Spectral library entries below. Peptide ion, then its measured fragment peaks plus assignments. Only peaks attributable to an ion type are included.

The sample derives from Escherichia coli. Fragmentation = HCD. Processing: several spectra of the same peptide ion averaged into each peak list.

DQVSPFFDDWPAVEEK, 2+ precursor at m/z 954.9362
147.113/358 = y1+
216.098/373 = a2+
226.082/505 = b2-H2O+
227.066/1080 = b2-NH3+
244.093/9999 = b2+
258.144/439 = y2-H2O+
268.165/553 = int PAV
276.155/591 = y2+
332.160/295 = int SPF
343.161/2753 = b3+
387.187/1038 = y3-H2O+
397.209/424 = int PAVE
405.198/745 = y3+
412.182/289 = b4-H2O+
413.168/333 = b4-NH3+
430.193/856 = b4+
507.224/411 = int PFFD
622.251/371 = int PFFDD
672.356/4116 = y6+
858.435/1684 = y7+
973.461/431 = y8+
1088.485/769 = y9+
1235.552/1015 = y10+
1479.675/2025 = y12+
1566.706/821 = y13+
Estimated probability: 0.99

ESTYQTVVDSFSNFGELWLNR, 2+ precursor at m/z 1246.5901
173.128/1551 = int TV-CO
175.119/9999 = y1+
183.113/1838 = int TV-H2O
187.071/1025 = int GE
187.108/1621 = int VD-CO
199.071/2201 = b2-H2O+
201.123/3930 = int TV
202.085/1190 = int SN
212.103/5869 = int QT-H2O
215.103/1161 = int VD
215.139/1731 = int EL-CO
217.081/1711 = b2+
228.134/1472 = int LN
230.113/2705 = int QT
237.123/4516 = int TY-CO
243.132/1214 = int EL
247.107/1244 = int TY-H2O
265.120/1437 = int TY
272.136/2264 = y2-NH3+
289.162/4157 = y2+
292.129/5092 = int YQ
300.119/6601 = b3-H2O+
318.129/1925 = b3+
334.139/1748 = int FGE
402.246/4824 = y3+
463.180/2661 = b4-H2O+
588.326/5585 = y4+
692.288/2456 = b6-H2O+
701.411/5366 = y5+
791.358/1848 = b7-H2O+
887.473/4633 = y7+
1034.545/3410 = y8+
1148.589/2029 = y9+
1235.618/5590 = y10+
1382.681/2707 = y11+
1469.716/9911 = y12+
1584.742/9516 = y13+
1666.799/1363 = y14-NH3+
1683.815/9823 = y14+
1782.882/3437 = y15+
1883.923/3696 = y16+
1994.973/1078 = y17-NH3+
Estimated probability: 0.99

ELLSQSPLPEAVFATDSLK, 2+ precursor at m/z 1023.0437
147.114/1035 = y1+
199.072/671 = int TD-H2O
199.181/432 = int LL-CO
215.140/4475 = a2+
217.083/594 = int TD
225.124/939 = b2-H2O+
227.104/1163 = int PE
227.176/486 = int LL
243.135/5273 = b2+
244.134/849 = b2+ iso1
285.120/593 = int SQS-H2O
298.142/1401 = int PEA
298.177/608 = int SPL
303.132/1438 = int SQS
311.173/637 = int LSQ-H2O
329.184/790 = int LSQ
338.209/1279 = b3-H2O+
347.230/664 = y3+
356.221/1338 = b3+
397.210/1239 = int PEAV
416.216/609 = int LSQS
425.242/1282 = b4-H2O+
443.253/820 = b4+
462.254/718 = y4+
553.302/509 = b5-H2O+
563.307/1160 = y5+
571.314/788 = b5+
589.314/1282 = y11++
607.347/622 = int PLPEAV
634.343/1564 = y6+
640.334/1611 = b6-H2O+
641.329/611 = b6-H2O+ iso1
658.345/1332 = b6+
694.377/564 = y13++
781.413/2793 = y7+
880.482/1110 = y8+
951.518/1391 = y9+
952.508/727 = y9+ iso1
1159.602/538 = y11-H2O+
1177.616/8749 = y11+
1290.697/958 = y12+
1291.685/686 = y12+ iso1
1387.755/9999 = y13+
1474.788/4609 = y14+
1585.823/889 = y15-NH3+
1689.880/1348 = y16+
Estimated probability: 0.99